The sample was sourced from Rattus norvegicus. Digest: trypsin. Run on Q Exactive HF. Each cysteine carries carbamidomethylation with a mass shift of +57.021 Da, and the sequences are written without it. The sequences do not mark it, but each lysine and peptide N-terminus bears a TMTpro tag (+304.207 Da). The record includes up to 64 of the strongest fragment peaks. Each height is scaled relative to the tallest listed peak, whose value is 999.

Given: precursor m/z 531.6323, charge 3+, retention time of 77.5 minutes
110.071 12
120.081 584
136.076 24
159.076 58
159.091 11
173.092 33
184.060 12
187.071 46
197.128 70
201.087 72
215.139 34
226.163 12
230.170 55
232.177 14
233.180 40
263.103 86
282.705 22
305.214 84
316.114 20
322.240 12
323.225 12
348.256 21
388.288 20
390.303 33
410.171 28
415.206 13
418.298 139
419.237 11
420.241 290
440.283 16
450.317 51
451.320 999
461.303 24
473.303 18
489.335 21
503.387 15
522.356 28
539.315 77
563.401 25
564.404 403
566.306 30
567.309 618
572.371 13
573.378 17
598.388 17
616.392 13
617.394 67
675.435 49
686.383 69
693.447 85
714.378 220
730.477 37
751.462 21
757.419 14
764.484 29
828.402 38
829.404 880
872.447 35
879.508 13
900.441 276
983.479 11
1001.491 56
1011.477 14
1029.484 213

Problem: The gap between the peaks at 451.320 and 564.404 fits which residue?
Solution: The peaks are 113.084 apart, matching leucine or isoleucine (L/I) with residue mass 113.084.

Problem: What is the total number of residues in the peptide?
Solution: A total of 8 residues.

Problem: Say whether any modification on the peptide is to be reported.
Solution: No, none.

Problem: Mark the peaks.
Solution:
- y(1), 451.320
- b(4), 829.404
- b(2), 567.309
- F immonium, 120.081
- y(2), 564.404
- b(1), 420.241
- b(5), 900.441
- b(3), 714.378
- b(6), 1029.484
- int FD, 263.103
- y(3), 693.447
- intact tag, 305.214
- a(2), 539.315
- int AE, 201.087
- a(3), 686.383
- int DA-CO, 159.076
- a(6), 1001.491
- y(3)-H2O, 675.435
- int DA, 187.071
- a(5), 872.447
- int AE-CO, 173.092
- y(4), 764.484
- int FFD, 410.171
- y(2)(2+), 282.705
- int DAE, 316.114
- b(6)-H2O, 1011.477
- y(5), 879.508
- y(1)(2+), 226.163

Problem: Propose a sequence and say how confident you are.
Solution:
#1 DFFDAEIK | 99%

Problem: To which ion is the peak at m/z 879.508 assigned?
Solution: The signal at m/z 879.508 is annotated y(5): the last 5 residues (DAEIK), charge 1+.

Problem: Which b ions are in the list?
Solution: b1, b2, b3, b4, b5 and b6.